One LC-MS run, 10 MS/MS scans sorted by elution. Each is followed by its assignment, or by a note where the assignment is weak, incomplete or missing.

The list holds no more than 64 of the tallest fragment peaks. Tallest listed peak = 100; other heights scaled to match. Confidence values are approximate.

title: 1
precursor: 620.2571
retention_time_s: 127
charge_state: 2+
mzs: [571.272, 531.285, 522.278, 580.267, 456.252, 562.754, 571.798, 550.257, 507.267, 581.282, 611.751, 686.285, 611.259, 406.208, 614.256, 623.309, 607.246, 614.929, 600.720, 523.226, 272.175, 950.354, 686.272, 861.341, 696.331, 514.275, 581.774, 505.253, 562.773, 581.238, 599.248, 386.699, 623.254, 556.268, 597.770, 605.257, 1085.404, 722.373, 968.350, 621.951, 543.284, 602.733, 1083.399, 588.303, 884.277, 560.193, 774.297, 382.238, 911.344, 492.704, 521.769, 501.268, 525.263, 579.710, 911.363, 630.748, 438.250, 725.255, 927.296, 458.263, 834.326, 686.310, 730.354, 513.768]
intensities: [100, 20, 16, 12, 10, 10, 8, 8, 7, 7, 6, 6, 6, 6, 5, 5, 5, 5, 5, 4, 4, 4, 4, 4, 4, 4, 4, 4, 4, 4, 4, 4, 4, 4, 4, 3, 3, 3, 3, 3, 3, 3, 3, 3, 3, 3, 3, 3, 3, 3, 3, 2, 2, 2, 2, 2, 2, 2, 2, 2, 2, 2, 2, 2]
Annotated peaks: 571.272 (precursor-H3PO4^2) | 456.252 (y4) | 611.751 (precursor-NH3^2) | 686.285 (b5-H3PO4) | 611.259 (precursor-H2O^2) | 272.175 (y2) | 950.354 (b7-H2O) | 599.248 (b4-H2O) | 623.254 (y5) | 968.350 (b7) | 1083.399 (y8) | 382.238 (b3-H3PO4) | 438.250 (y4-H2O) | 927.296 (y7)
Likeliest peptide: RRS(ph)HS(ph)PSPR
Chance of being right: 95%
Modified residues: phosphorylation on S3 and phosphorylation on S5; Calculated mass: 1238.5071 Da; Precursor mass error: -6.0 ppm; Matched intensity: 40%; Cleavages seen: 5 of 8; Protein: Zinc finger protein 638 (ZNF638, Q14966)

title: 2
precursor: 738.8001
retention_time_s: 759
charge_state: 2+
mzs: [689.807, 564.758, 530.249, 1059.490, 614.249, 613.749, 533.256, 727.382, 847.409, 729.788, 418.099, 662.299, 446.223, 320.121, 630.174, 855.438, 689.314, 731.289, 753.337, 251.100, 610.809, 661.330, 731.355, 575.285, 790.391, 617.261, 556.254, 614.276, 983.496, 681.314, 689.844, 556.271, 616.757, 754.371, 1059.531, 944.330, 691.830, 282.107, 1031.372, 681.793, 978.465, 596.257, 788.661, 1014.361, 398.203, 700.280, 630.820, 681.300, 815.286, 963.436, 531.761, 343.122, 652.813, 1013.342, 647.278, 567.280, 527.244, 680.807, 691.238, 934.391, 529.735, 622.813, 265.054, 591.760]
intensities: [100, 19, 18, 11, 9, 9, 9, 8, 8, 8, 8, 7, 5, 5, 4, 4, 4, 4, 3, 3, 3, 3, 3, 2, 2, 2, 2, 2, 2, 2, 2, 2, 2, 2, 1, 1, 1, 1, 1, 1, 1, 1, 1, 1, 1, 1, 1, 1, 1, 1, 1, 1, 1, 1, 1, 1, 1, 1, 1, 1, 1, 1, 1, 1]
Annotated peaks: 689.807 (precursor-H3PO4^2) | 564.758 (y11-H3PO4^2) | 530.249 (y10^2) | 1059.490 (y10) | 614.249 (y11^2 M+1) | 613.749 (y11^2) | 533.256 (y5) | 847.409 (y8) | 729.788 (precursor-H2O^2) | 418.099 (b3) | 662.299 (y6) | 446.223 (y4) | 320.121 (b3-H3PO4) | 630.174 (b5) | 251.100 (b2) | 790.391 (y7) | 617.261 (b12-H3PO4^2 M+1) | 614.276 (internal PDGKES) | 616.757 (b12-H3PO4^2) | 944.330 (b8) | 1031.372 (b9) | 398.203 (internal PDGK) | 815.286 (b7) | 1013.342 (b9-H2O) | 527.244 (internal PDGKE)
Likeliest peptide: SYS(ph)PDGKESPSDK
Chance of being right: 99%
Modified residues: phosphorylation on S3; Calculated mass: 1475.5817 Da; Precursor mass error: +2.6 ppm; Matched intensity: 76%; Cleavages seen: 7 of 12; Protein: Matrin-3 (MATR3, P43243)

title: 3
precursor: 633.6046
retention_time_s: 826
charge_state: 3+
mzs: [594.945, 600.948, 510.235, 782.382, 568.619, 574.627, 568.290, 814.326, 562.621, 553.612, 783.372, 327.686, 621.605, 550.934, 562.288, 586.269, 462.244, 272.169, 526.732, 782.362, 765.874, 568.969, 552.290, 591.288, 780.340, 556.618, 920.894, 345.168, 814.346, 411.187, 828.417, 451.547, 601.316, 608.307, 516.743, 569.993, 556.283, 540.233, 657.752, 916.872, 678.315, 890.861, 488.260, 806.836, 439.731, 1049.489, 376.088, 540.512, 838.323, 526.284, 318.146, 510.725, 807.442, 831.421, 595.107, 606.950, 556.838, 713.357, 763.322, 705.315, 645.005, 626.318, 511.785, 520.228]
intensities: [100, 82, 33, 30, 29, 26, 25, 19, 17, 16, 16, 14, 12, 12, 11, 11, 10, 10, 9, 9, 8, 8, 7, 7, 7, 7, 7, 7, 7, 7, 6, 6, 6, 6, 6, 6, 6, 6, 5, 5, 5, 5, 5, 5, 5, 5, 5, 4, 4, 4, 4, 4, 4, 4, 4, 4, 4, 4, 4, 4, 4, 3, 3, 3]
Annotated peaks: 600.948 (precursor-H3PO4^3) | 510.235 (y8^2) | 782.382 (b8-H3PO4) | 814.326 (b14^2) | 327.686 (y5^2) | 272.169 (y2) | 411.187 (y6^2) | 608.307 (b6-H2O) | 713.357 (b7) | 626.318 (b6)
Likeliest peptide: RPAEATSS(ph)PTS(ph)PERPR
Chance of being right: 85%
Modified residues: phosphorylation on S8 and phosphorylation on S11; Calculated mass: 1897.8085 Da; Precursor mass error: -8.7 ppm; Matched intensity: 29%; Cleavages seen: 6 of 15; Protein: Multiple myeloma tumor-associated protein 2 (MMTAG2, Q9BU76)

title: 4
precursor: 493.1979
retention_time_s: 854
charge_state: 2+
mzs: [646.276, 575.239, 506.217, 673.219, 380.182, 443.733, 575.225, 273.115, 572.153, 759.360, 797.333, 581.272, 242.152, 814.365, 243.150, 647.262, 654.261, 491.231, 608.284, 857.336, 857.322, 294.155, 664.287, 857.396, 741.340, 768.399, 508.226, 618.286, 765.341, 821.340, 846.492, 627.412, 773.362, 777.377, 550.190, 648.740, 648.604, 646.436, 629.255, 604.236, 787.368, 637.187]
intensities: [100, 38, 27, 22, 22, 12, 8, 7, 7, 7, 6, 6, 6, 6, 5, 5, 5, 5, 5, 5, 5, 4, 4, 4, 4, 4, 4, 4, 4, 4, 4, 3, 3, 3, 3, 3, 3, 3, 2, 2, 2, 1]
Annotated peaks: 646.276 (y6-H3PO4) | 575.239 (y5-H3PO4) | 506.217 (y4) | 673.219 (y5) | 380.182 (y7-H3PO4^2) | 273.115 (y2-NH3) | 759.360 (y7-H3PO4) | 242.152 (b3) | 857.336 (y7)
Likeliest peptide: GALAS(ph)SEDR
Chance of being right: 95%
Modified residues: phosphorylation on S5; Calculated mass: 984.3914 Da; Precursor mass error: -10.2 ppm; Matched intensity: 62%; Cleavages seen: 4 of 8; Protein: Tapasin-related protein (TAPBPL, Q9BX59)

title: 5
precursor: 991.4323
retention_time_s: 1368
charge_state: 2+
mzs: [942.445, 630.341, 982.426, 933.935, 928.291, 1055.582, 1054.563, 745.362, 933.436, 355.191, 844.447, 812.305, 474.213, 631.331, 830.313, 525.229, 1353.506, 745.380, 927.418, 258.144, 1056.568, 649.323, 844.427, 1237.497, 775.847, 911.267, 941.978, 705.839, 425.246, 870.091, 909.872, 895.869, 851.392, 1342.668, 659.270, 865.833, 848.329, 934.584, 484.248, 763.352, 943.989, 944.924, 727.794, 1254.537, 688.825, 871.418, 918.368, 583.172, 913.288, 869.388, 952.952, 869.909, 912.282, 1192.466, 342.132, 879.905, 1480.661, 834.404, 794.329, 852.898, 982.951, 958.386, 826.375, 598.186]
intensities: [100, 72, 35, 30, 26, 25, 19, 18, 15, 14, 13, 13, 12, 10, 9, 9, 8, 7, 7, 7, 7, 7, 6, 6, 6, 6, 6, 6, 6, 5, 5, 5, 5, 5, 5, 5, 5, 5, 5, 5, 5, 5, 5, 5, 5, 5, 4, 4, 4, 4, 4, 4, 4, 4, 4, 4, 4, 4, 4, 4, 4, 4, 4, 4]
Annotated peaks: 942.445 (precursor-H3PO4^2) | 630.341 (y5) | 982.426 (precursor-H2O^2) | 928.291 (b8) | 1054.563 (y9) | 844.447 (y7) | 474.213 (b4) | 830.313 (b8-H3PO4) | 745.380 (y6) | 258.144 (y2-H2O) | 1237.497 (b11) | 911.267 (b8-NH3) | 705.839 (y13-H3PO4^2) | 909.872 (b16-NH3^2) | 1254.537 (b12-H3PO4) | 918.368 (b16^2) | 869.388 (b16-H3PO4^2) | 1480.661 (b14-H3PO4) | 834.404 (y15-H3PO4^2)
Likeliest peptide: ESEKS(ph)DGDPIVDPEKEK
Chance of being right: 99%
Modified residues: phosphorylation on S5; Calculated mass: 1980.8565 Da; Precursor mass error: -3.3 ppm; Matched intensity: 52%; Cleavages seen: 6 of 16; Protein: SWI/SNF complex subunit SMARCC2 (SMARCC2, Q8TAQ2)

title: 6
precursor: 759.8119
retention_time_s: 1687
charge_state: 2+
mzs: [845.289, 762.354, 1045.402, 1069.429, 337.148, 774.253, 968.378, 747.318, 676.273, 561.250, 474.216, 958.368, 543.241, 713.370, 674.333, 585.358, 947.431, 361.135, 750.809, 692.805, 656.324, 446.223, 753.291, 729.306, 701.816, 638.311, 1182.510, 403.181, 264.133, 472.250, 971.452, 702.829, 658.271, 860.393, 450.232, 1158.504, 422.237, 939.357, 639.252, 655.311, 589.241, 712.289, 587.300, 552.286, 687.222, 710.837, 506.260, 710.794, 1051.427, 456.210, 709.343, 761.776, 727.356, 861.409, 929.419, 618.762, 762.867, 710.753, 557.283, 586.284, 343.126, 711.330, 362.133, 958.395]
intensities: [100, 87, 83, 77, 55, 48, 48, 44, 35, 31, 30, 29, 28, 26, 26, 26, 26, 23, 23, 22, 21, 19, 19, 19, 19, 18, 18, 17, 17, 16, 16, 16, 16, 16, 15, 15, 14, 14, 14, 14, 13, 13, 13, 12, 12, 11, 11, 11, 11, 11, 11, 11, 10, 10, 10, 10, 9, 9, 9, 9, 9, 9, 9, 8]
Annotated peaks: 845.289 (y7) | 1045.402 (y9) | 774.253 (y6) | 747.318 (y7-H3PO4) | 676.273 (y6-H3PO4) | 561.250 (b6) | 474.216 (b5) | 958.368 (y8) | 543.241 (b6-H2O) | 674.333 (b7) | 947.431 (y9-H3PO4) | 361.135 (b4) | 750.809 (precursor-H2O^2) | 656.324 (b7-H2O) | 446.223 (a5) | 403.181 (internal SSDL) | 860.393 (y8-H3PO4) | 1158.504 (y10) | 589.241 (y5-H3PO4) | 687.222 (y5) | 456.210 (b5-H2O) | 727.356 (b8-H2O) | 343.126 (b4-H2O)
Likeliest peptide: ASSDLSIASS(ph)EEDK
Chance of being right: 90%
Modified residues: phosphorylation on S10; Calculated mass: 1517.6134 Da; Precursor mass error: -2.8 ppm; Matched intensity: 46%; Cleavages seen: 6 of 13; Protein: STE20-like serine/threonine-protein kinase (SLK, Q9H2G2)

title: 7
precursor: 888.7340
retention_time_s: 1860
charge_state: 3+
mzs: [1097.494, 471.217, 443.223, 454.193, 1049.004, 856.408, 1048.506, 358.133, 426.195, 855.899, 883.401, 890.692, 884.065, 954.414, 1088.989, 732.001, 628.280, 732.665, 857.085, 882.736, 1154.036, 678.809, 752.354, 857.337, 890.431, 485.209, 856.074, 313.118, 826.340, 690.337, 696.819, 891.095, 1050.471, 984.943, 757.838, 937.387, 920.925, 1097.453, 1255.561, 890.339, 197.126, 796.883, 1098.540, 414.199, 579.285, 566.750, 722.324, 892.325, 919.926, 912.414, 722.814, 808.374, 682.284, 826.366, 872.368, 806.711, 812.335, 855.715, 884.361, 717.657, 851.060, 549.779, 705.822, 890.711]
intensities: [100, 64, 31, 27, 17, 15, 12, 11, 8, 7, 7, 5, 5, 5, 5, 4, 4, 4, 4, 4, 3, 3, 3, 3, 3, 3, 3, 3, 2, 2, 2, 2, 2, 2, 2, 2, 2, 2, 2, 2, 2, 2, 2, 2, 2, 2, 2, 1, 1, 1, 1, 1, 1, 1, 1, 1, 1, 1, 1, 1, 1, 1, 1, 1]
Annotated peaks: 1097.494 (y20^2) | 471.217 (b5) | 443.223 (a5) | 454.193 (b5-NH3) | 1049.004 (y20-H3PO4^2 M+1) | 1048.506 (y20-H3PO4^2) | 358.133 (b4) | 855.899 (y16^2) | 954.414 (b9) | 1088.989 (y20-NH3^2) | 628.280 (y11^2) | 882.736 (precursor-H2O^3) | 1154.036 (y21^2) | 678.809 (y12^2) | 857.337 (y7) | 856.074 (precursor-H3PO4^3) | 690.337 (y6) | 757.838 (y14^2) | 937.387 (b9-NH3) | 1255.561 (y11) | 197.126 (internal PV) | 579.285 (y11-H3PO4^2) | 722.324 (y13^2) | 919.926 (y17^2)
Likeliest peptide: AGDNIPEEQPVASTPTTVS(ph)DGENKK
Chance of being right: 85%
Modified residues: phosphorylation on S19; Calculated mass: 2663.1963 Da; Precursor mass error: -6.1 ppm; Matched intensity: 75%; Cleavages seen: 10 of 24; Protein: Thioredoxin-related transmembrane protein 2 (TMX2, Q9Y320)

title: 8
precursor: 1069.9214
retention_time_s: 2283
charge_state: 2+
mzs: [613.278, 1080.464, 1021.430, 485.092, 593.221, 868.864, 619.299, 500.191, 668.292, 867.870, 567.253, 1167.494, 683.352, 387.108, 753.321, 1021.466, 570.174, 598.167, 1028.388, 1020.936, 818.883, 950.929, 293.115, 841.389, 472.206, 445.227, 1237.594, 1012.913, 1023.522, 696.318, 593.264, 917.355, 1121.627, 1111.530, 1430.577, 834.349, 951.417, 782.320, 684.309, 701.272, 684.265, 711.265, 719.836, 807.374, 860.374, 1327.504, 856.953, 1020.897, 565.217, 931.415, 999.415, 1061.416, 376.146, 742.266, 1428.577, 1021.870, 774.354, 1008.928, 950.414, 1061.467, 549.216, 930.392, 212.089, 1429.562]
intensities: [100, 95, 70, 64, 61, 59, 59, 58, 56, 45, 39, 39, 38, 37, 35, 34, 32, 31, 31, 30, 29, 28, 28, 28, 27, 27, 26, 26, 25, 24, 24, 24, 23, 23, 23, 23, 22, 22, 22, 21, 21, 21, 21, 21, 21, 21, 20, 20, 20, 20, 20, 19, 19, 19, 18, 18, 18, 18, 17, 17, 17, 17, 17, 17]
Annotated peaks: 613.278 (b6-H3PO4) | 1080.464 (y10) | 1021.430 (precursor-H3PO4^2 M+1) | 485.092 (b4) | 567.253 (y5) | 1167.494 (y11) | 753.321 (y7) | 1020.936 (precursor-H3PO4^2) | 711.265 (b6) | 1061.416 (precursor-NH3^2) | 1428.577 (y13)
Likeliest peptide: S(ph)DSDLLTC(cam)SPTEDATM(ox)GSR
Chance of being right: 75%
Next best: SDS(ph)DLLTC(cam)SPTEDATM(ox)GSR (prob. 10%)
Protein: Ankyrin repeat and SAM domain-containing protein 1A (ANKS1A, Q92625)

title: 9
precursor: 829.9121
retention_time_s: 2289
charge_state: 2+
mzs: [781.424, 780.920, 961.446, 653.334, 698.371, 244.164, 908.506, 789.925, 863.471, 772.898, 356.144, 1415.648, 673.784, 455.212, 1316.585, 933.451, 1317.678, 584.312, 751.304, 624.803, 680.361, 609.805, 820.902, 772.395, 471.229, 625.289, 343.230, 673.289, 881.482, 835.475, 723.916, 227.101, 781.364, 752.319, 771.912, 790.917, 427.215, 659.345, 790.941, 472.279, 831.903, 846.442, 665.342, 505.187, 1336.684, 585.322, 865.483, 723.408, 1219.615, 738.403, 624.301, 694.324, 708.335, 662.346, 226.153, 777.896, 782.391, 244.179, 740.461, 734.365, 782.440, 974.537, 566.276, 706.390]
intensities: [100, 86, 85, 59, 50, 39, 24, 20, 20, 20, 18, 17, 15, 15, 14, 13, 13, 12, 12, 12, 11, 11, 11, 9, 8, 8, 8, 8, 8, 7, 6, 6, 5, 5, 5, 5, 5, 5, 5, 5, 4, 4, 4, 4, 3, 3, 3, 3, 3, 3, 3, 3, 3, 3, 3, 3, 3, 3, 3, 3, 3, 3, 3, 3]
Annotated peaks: 781.424 (precursor-H3PO4^2 M+1) | 780.920 (precursor-H3PO4^2) | 961.446 (b8) | 653.334 (b6-H3PO4) | 698.371 (y6) | 244.164 (y2) | 908.506 (y8) | 863.471 (b8-H3PO4) | 356.144 (internal PEE) | 1415.648 (b12) | 455.212 (internal PEEV) | 1316.585 (b11) | 933.451 (a8) | 1317.678 (b12-H3PO4) | 584.312 (b5) | 751.304 (b6) | 680.361 (y6-H2O) | 609.805 (b11-H3PO4^2) | 820.902 (precursor-H2O^2) | 772.395 (y13^2) | 471.229 (b4) | 343.230 (y3) | 227.101 (internal PE) | 659.345 (b12-H3PO4^2) | 472.279 (y4) | 723.408 (y13-H3PO4^2) | 708.335 (b12^2) | 226.153 (y2-H2O) | 566.276 (internal PIPEE)
Likeliest peptide: DAQRLS(ph)PIPEEVPK
Chance of being right: 99%
Modified residues: phosphorylation on S6; Calculated mass: 1657.8077 Da; Precursor mass error: +1.2 ppm; Matched intensity: 77%; Cleavages seen: 8 of 13; Protein: Remodeling and spacing factor 1 (RSF1, Q96T23)

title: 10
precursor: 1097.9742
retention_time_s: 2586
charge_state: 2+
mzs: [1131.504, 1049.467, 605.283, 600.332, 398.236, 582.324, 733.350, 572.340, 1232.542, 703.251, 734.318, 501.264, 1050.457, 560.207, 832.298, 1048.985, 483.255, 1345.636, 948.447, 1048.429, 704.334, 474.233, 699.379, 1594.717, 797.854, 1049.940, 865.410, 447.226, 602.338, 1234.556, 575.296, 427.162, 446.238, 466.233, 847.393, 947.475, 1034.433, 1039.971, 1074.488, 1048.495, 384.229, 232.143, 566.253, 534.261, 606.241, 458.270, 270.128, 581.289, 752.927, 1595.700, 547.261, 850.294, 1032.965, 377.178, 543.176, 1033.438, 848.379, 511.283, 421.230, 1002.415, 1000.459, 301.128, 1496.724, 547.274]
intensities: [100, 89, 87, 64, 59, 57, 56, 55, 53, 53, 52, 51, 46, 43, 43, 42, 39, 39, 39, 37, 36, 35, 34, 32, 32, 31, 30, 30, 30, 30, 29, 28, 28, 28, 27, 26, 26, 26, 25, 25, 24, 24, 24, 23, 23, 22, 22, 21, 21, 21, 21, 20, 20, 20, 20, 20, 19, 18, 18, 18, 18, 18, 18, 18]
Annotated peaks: 1131.504 (y13) | 733.350 (y9) | 1232.542 (y14) | 703.251 (b6-H2O) | 832.298 (b7-H2O) | 1048.985 (precursor-H3PO4^2) | 1345.636 (y15) | 865.410 (b8-H3PO4) | 447.226 (y5) | 1074.488 (y12) | 232.143 (y2) | 566.253 (y13^2) | 534.261 (y6) | 850.294 (b7) | 1033.438 (y21^2) | 848.379 (y10)
Likeliest peptide: EPVS(ph)PMELTGPEDGAASSGAGR
Chance of being right: 90%
Modified residues: phosphorylation on S4; Calculated mass: 2193.9249 Da; Precursor mass error: +4.1 ppm; Matched intensity: 28%; Cleavages seen: 10 of 21; Protein: Lysine-specific demethylase 4B (KDM4B, O94953)

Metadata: The sample derives from Homo sapiens. Enzymatic digestion was performed using trypsin. MS/MS acquired on autoflex.